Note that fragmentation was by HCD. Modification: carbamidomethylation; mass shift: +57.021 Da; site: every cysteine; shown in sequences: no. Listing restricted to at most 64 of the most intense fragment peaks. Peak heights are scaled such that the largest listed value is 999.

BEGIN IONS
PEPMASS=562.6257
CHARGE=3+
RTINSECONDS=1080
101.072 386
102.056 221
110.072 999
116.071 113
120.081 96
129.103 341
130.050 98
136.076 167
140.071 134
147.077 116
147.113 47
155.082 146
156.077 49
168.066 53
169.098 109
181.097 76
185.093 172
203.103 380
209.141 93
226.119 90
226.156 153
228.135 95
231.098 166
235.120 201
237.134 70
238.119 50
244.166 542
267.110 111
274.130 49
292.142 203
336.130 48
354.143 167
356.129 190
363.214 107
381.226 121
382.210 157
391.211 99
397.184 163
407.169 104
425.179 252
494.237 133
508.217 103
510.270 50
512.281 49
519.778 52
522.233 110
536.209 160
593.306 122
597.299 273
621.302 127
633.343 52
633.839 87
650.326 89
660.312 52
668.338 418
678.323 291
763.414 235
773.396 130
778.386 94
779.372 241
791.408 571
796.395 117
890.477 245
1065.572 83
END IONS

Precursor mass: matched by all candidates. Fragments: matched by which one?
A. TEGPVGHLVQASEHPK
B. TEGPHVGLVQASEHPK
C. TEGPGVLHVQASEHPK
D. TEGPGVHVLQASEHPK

TEGPHVGLVQASEHPK, candidate B. The number of matched b and y ions is 11 for A, 14 for B, 10 for C and 10 for D.

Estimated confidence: 98%
Ions assigned:
101.072 → imm Q
102.056 → imm E
110.072 → imm H
129.103 → y(1)-H2O
147.113 → y(1)
155.082 → GP internal
203.103 → a(2)
209.141 → HV-CO internal
226.156 → y(2)-H2O
228.135 → VQ internal
231.098 → b(2)
235.120 → PH internal
237.134 → HV internal
244.166 → y(2)
267.110 → EH internal
292.142 → GPH internal
336.130 → SEH-H2O internal
354.143 → SEH internal
363.214 → y(3)-H2O
381.226 → y(3)
391.211 → GPHV internal
425.179 → ASEH internal
494.237 → a(5)
510.270 → y(4)
522.233 → b(5)
593.306 → a(6)
597.299 → y(5)
621.302 → b(6)
650.326 → y(6)-H2O
660.312 → b(7)-H2O
668.338 → y(6)
678.323 → b(7)
763.414 → a(8)
773.396 → b(8)-H2O
778.386 → y(7)-H2O
779.372 → y(7)-NH3
791.408 → b(8)
796.395 → y(7)
890.477 → b(9)
1065.572 → y(10)